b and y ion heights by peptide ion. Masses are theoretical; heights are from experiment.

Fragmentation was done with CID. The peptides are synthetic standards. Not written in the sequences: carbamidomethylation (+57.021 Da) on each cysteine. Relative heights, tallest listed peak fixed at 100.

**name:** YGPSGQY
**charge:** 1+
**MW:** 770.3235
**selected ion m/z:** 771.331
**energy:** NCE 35
- 310.140 (3) y2+
- 367.161 (2) y3+
- 405.177 (4) b4+
- 462.198 (10) b5+
- 551.246 (100) y5+
- 590.257 (53) b6+
- 608.267 (17) y6+

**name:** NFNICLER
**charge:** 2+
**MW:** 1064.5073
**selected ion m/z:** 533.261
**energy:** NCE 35
- 175.119 (10) y1+
- 262.119 (33) b2+
- 289.142 (2) y4++
- 304.162 (8) y2+
- 376.162 (13) b3+
- 402.705 (5) y6++
- 417.246 (10) y3+
- 476.239 (15) y7++
- 489.246 (29) b4+
- 577.276 (55) y4+
- 649.276 (3) b5+
- 690.360 (37) y5+
- 762.360 (4) b6+
- 804.403 (100) y6+
- 891.403 (8) b7+
- 951.472 (1) y7+

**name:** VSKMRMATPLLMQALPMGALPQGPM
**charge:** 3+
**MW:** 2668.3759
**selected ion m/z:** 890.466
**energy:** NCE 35
- 304.133 (2) y3+
- 453.238 (2) b8++
- 529.244 (23) y5+
- 558.307 (2) b10++
- 614.849 (5) b11++
- 642.328 (4) y6+
- 680.369 (12) b12++
- 744.398 (8) b13++
- 770.387 (3) y8+
- 779.917 (12) b14++
- 804.422 (2) b7+
- 836.459 (38) b15++
- 905.470 (3) b8+
- 950.506 (3) b17++
- 979.016 (2) b18++
- 998.480 (24) y10+
- 1014.535 (9) b19++
- 1071.077 (100) b20++
- 1111.564 (5) y11+
- 1112.577 (3) y21++
- 1119.603 (1) b21++
- 1182.601 (3) y12+
- 1183.633 (32) b22++
- 1212.143 (35) b23++
- 1310.660 (5) y13+
- 1441.700 (3) y14+

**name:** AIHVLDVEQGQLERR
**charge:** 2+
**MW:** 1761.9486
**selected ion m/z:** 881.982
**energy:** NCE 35
- 322.187 (31) b3+
- 331.220 (11) y2+
- 421.256 (29) b4+
- 439.243 (1) b8++
- 443.746 (5) y7++
- 503.272 (2) b9++
- 508.268 (2) y8++
- 531.783 (1) b10++
- 534.340 (13) b5+
- 557.802 (25) y9++
- 573.347 (5) y4+
- 595.812 (2) b11++
- 615.315 (3) y10++
- 649.367 (67) b6+
- 652.354 (3) b12++
- 671.857 (3) y11++
- 701.405 (4) y5+
- 716.875 (3) b13++
- 721.392 (8) y12++
- 748.435 (17) b7+
- 758.427 (10) y6+
- 789.921 (21) y13++
- 794.926 (6) b14++
- 846.463 (8) y14++
- 886.485 (5) y7+
- 1005.536 (7) b9+
- 1015.528 (5) y8+
- 1062.558 (5) b10+
- 1114.596 (100) y9+
- 1190.616 (7) b11+
- 1229.623 (7) y10+
- 1303.700 (6) b12+
- 1342.707 (4) y11+
- 1432.743 (23) b13+
- 1441.776 (2) y12+
- 1588.844 (18) b14+

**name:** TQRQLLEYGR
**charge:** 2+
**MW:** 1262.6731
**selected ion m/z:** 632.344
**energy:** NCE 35
- 230.114 (6) b2+
- 232.140 (4) y2+
- 386.215 (14) b3+
- 395.204 (94) y3+
- 435.246 (2) b7++
- 514.273 (6) b4+
- 517.791 (6) y8++
- 524.246 (20) y4+
- 545.288 (2) b9++
- 581.820 (10) y9++
- 627.357 (3) b5+
- 637.330 (11) y5+
- 740.441 (22) b6+
- 750.414 (18) y6+
- 869.484 (100) b7+
- 878.473 (30) y7+
- 1032.547 (11) b8+
- 1034.574 (1) y8+
- 1089.569 (18) b9+

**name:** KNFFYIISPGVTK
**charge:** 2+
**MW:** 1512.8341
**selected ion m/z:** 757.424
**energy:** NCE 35
- 243.145 (4) b2+
- 248.160 (8) y2+
- 347.229 (3) y3+
- 390.214 (8) b3+
- 404.250 (5) y4+
- 407.755 (1) y8++
- 501.303 (56) y5+
- 537.282 (14) b4+
- 555.803 (3) b9++
- 584.313 (2) b10++
- 588.335 (84) y6+
- 633.848 (3) b11++
- 636.355 (1) y11++
- 684.372 (13) b12++
- 693.377 (6) y12++
- 700.345 (29) b5+
- 701.419 (80) y7+
- 813.429 (27) b6+
- 814.503 (83) y8+
- 926.513 (48) b7+
- 977.567 (100) y9+
- 1013.545 (36) b8+
- 1110.598 (1) b9+
- 1124.635 (53) y10+
- 1167.620 (4) b10+
- 1266.688 (22) b11+
- 1271.703 (43) y11+
- 1367.736 (10) b12+
- 1385.746 (61) y12+

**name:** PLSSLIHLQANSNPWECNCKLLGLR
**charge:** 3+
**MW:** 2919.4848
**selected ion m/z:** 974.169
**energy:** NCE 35
- 298.176 (3) b3+
- 345.224 (7) y3+
- 350.247 (1) y6++
- 385.208 (2) b4+
- 430.263 (3) y7++
- 431.263 (2) b8++
- 458.309 (8) y4+
- 487.284 (5) y8++
- 495.293 (4) b9++
- 498.292 (7) b5+
- 530.811 (2) b10++
- 567.300 (4) y9++
- 571.393 (7) y5+
- 587.833 (3) b11++
- 611.376 (10) b6+
- 631.821 (4) y10++
- 688.370 (10) b13++
- 699.488 (9) y6+
- 724.860 (4) y11++
- 736.896 (4) b14++
- 748.435 (22) b7+
- 773.387 (62) y12++
- 829.936 (4) b15++
- 830.408 (16) y13++
- 859.518 (13) y7+
- 861.519 (25) b8+
- 873.924 (15) y14++
- 894.457 (8) b16++
- 930.946 (21) y15++
- 966.464 (6) y16++
- 989.578 (9) b9+
- 1030.494 (26) y17++
- 1031.494 (11) b18++
- 1060.615 (12) b10+
- 1087.036 (42) y18++
- 1111.510 (4) b19++
- 1133.592 (26) y9+
- 1155.565 (100) y19++
- 1174.658 (16) b11+
- 1175.557 (11) b20++
- 1212.107 (29) y20++
- 1232.099 (6) b21++
- 1261.690 (13) b12+
- 1262.634 (25) y10+
- 1268.649 (16) y21++
- 1288.641 (15) b22++
- 1312.165 (11) y22++
- 1317.152 (5) b23++
- 1355.681 (28) y23++
- 1373.694 (5) b24++
- 1375.733 (20) b13+
- 1412.223 (1) y24++
- 1448.714 (4) y11+
- 1472.786 (2) b14+
- 1545.766 (13) y12+
- 1659.809 (2) y13+
- 1787.907 (2) b16+
- 1860.884 (1) y15+

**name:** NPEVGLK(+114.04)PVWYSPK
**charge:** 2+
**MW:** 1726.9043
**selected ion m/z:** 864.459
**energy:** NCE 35
- 244.166 (1) y2+
- 331.198 (10) y3+
- 341.146 (14) b3+
- 426.732 (2) b7++
- 438.734 (2) y7++
- 440.214 (16) b4+
- 494.261 (8) y4+
- 497.235 (7) b5+
- 524.793 (1) b9++
- 559.803 (4) y8++
- 610.320 (16) b6+
- 616.345 (2) y9++
- 617.833 (1) b10++
- 644.856 (8) y10++
- 680.340 (18) y5+
- 694.390 (22) y11++
- 699.364 (5) b11++
- 742.880 (11) b12++
- 758.912 (21) y12++
- 779.409 (4) y6+
- 791.407 (7) b13++
- 807.438 (65) y13++
- 852.457 (48) b7+
- 876.461 (98) y7+
- 949.510 (5) b8+
- 1048.579 (7) b9+
- 1118.599 (42) y8+
- 1231.683 (13) y9+
- 1234.658 (7) b10+
- 1288.705 (100) y10+
- 1387.773 (31) y11+
- 1397.721 (10) b11+
- 1484.753 (8) b12+
- 1516.816 (2) y12+
- 1581.806 (3) b13+

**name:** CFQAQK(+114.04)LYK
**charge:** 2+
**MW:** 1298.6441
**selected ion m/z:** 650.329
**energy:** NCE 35
- 308.106 (28) b2+
- 310.176 (41) y2+
- 423.260 (28) y3+
- 432.751 (1) y6++
- 436.165 (48) b3+
- 439.203 (1) b6++
- 495.745 (1) b7++
- 496.780 (7) y7++
- 507.202 (25) b4+
- 570.314 (16) y8++
- 577.277 (7) b8++
- 635.261 (22) b5+
- 665.398 (45) y4+
- 793.457 (56) y5+
- 864.494 (100) y6+
- 877.398 (15) b6+
- 990.483 (32) b7+
- 992.552 (78) y7+
- 1139.621 (2) y8+
- 1153.546 (42) b8+

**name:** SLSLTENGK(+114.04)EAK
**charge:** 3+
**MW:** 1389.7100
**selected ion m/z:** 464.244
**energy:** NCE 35
- 174.100 (1) y3++
- 201.123 (14) b2+
- 218.150 (2) y2+
- 288.155 (1) b3+
- 347.193 (1) y3+
- 380.701 (2) y6++
- 445.222 (2) y7++
- 495.746 (9) y8++
- 552.288 (5) y9++
- 587.291 (17) b10++
- 595.804 (100) y10++
- 646.352 (2) y5+

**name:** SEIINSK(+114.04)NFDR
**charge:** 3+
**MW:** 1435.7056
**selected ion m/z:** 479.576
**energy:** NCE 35
- 175.119 (1) y1+
- 217.082 (14) b2+
- 290.146 (1) y2+
- 330.166 (6) b3+
- 397.201 (3) y5++
- 437.214 (4) y3+
- 440.717 (5) y6++
- 443.250 (5) b4+
- 497.739 (9) y7++
- 551.257 (9) y4+
- 554.281 (32) y8++
- 557.293 (1) b5+
- 610.823 (100) y9++
- 644.325 (1) b6+
- 675.344 (2) y10++

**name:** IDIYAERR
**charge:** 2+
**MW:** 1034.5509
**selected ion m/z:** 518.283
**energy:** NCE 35
- 175.119 (4) y1+
- 331.220 (13) y2+
- 342.202 (1) b3+
- 347.685 (2) y5++
- 404.227 (100) y6++
- 461.741 (1) y7++
- 531.300 (1) y4+
- 694.363 (1) y5+
- 705.345 (4) b6+
- 861.446 (3) b7+

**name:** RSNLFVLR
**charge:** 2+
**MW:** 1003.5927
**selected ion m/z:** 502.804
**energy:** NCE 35
- 175.119 (73) y1+
- 244.140 (4) b2+
- 288.203 (9) y2+
- 309.672 (4) b5++
- 358.183 (8) b3+
- 359.206 (4) b6++
- 387.271 (13) y3+
- 415.748 (2) b7++
- 424.753 (1) y7++
- 471.267 (29) b4+
- 534.340 (22) y4+
- 618.336 (44) b5+
- 647.424 (17) y5+
- 717.404 (98) b6+
- 761.467 (32) y6+
- 830.488 (100) b7+
- 848.499 (51) y7+